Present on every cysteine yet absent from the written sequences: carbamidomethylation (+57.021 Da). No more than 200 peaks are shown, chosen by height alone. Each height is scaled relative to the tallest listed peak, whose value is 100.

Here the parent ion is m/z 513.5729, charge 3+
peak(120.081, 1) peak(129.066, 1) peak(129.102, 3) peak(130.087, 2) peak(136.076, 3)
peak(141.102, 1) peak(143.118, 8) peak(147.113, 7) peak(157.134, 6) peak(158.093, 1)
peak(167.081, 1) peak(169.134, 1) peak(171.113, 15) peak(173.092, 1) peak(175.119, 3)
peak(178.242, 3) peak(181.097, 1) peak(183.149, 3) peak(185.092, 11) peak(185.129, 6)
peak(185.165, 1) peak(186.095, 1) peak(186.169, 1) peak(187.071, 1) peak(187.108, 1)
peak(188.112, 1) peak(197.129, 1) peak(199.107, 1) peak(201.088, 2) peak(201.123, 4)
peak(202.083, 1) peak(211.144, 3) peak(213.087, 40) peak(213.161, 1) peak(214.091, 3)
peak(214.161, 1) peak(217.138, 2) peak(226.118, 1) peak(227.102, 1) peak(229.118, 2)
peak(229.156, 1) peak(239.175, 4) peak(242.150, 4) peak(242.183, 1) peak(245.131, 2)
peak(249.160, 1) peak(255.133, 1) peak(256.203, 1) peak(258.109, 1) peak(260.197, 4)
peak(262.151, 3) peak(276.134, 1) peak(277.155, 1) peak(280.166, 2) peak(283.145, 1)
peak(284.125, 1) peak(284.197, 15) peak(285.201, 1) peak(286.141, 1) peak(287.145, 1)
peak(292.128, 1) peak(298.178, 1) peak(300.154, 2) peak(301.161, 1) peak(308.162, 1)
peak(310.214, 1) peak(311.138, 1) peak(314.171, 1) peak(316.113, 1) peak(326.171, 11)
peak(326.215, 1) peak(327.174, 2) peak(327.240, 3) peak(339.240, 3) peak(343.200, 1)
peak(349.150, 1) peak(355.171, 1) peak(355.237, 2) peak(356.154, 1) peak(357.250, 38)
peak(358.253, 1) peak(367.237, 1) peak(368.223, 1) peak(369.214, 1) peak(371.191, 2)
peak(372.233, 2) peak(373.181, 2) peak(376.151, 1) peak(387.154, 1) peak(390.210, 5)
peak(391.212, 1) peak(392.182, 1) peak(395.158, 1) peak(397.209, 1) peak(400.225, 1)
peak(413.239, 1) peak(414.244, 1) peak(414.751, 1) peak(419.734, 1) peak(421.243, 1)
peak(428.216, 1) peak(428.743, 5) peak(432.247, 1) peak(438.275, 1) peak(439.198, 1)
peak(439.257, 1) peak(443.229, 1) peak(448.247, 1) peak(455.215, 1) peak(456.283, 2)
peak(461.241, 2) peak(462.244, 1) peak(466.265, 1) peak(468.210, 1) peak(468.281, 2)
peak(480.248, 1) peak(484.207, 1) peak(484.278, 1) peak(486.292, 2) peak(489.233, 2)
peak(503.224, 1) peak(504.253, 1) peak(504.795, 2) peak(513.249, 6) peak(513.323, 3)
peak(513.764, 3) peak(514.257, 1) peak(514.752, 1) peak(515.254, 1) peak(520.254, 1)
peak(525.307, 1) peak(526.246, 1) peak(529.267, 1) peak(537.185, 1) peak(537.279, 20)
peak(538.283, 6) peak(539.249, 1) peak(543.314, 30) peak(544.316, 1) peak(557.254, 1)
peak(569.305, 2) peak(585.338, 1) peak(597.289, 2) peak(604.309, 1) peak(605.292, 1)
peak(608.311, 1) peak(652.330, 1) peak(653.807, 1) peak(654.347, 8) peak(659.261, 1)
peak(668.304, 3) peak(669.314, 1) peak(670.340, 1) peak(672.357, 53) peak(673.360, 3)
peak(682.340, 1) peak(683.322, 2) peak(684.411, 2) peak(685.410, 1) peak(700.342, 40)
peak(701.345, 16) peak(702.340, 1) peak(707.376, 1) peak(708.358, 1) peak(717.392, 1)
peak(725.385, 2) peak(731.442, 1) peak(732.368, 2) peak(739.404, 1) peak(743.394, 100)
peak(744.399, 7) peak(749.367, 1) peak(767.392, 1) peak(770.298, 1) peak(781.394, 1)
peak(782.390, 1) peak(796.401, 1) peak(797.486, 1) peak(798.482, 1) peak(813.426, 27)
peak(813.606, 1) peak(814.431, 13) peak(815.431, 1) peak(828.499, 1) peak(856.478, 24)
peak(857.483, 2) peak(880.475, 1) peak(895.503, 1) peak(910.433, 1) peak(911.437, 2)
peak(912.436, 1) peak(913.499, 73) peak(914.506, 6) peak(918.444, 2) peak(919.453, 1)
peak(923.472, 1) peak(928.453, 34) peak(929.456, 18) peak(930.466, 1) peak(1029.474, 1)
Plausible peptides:
1. GASNYQWYHGDLK (0.65)
Fragment matches: b2 (129.066); y1-H2O (129.102); y1-NH3 (130.087); Y immonium (136.076); y1 (147.113); y2 (260.197); y4 (432.247); y5 (569.305); y9++ (605.292); y6 (732.368); y7 (918.444); y7 iso1 (919.453); y8-NH3 (1029.474)

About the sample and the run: This one is from Moorella thermoacetica ATCC 39073. The digestion used trypsin. MS2 spectra: HCD, acquired on Orbitrap Fusion Lumos.